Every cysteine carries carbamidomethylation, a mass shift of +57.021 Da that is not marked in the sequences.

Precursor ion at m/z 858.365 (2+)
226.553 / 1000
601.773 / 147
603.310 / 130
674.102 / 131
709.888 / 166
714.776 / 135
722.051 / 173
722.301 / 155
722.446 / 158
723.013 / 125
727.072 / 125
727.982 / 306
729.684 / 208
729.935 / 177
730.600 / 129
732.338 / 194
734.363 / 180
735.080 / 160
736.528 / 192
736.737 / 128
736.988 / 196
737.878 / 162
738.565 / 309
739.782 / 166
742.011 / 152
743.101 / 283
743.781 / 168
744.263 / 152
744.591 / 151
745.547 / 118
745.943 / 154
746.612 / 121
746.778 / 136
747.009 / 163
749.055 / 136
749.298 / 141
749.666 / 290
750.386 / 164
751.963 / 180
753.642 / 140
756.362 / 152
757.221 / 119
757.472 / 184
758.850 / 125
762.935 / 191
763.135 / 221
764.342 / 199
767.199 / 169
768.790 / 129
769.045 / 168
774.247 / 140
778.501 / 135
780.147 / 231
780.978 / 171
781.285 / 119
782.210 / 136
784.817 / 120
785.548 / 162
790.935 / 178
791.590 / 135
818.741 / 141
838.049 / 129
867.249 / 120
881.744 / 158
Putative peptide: unassigned

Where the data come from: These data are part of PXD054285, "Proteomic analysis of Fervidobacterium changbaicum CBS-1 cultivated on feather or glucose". Derived from Fervidobacterium changbaicum. The sample: strain: CBS-1; genome: CP026721. Proteolysis was carried out with trypsin. Data acquired on Orbitrap Exploris 480.